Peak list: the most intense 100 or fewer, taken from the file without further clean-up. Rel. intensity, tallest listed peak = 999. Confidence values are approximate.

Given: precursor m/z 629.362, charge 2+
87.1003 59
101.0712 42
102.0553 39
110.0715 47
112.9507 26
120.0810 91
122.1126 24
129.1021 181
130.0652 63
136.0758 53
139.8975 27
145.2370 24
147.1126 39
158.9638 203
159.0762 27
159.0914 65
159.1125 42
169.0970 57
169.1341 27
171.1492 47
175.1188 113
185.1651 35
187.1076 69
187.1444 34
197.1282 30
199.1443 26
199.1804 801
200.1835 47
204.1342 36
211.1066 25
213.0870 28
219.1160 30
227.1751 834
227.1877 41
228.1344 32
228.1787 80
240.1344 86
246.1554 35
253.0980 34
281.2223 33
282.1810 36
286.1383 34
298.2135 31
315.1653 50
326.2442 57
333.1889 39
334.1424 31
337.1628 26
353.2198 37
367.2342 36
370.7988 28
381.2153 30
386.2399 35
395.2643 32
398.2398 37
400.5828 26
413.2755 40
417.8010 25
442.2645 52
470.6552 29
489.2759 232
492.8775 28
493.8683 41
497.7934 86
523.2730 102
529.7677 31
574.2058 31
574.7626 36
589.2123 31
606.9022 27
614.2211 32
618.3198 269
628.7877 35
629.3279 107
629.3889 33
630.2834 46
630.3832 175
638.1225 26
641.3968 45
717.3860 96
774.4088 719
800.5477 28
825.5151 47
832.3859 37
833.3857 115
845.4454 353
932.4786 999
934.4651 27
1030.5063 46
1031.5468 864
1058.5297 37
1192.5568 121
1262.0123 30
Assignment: LIVSAGVEGVASR
P(correct): 99%
Mods: none
Chemical formula: C54H96N16O18
Calculated monoisotopic mass: 1256.7089 Da
Backbone bonds with an ion: 9 of 12
Protein: Uncharacterized protein (NVIE_000990, A0A060HFY0)
Taxon: Nitrososphaera viennensis
Measured neutral mass: 1256.709 Da
Specificity: one end was not made by the enzyme
Order not fixed by the main ion series: G9-V10, A11-S12
Peak annotations: y1 = 175.1188 | y3 = 333.1889 | y5 = 489.2759 | y6 = 618.3198 | y7 = 717.3860 | y8 = 774.4088 | y9 = 845.4454 | y10 = 932.4786 | y11 = 1031.5468 | b2 = 227.1751 | b3 = 326.2442 | b4 = 413.2755 | b4-18 = 395.2643 | a2 = 199.1804 | internal SA = 159.0762 | internal VS-28 = 159.1125 | internal VS-18 = 169.0970 | internal VS = 187.1076 | internal AGV = 228.1344 | internal GVE = 286.1383 | internal VSAG = 315.1653 | imm E = 102.0553 | a2+i = 200.1835 | b2+i = 228.1787

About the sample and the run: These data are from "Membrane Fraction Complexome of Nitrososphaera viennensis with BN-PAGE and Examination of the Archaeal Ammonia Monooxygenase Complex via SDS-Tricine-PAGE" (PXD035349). The sample was prepared from Nitrososphaera viennensis EN76. The sample: strain: EN76; material: membrane fraction; medium: freshwater medium with ammonium chloride and pyruvate; setting: continuous bioreactor culture; extract: n-dodecyl-beta-D-maltoside solubilised membrane proteins, gel bands. Proteins were digested with trypsin. Instrument = Q Exactive HF. Note that fragments of known charge are reported as if singly charged.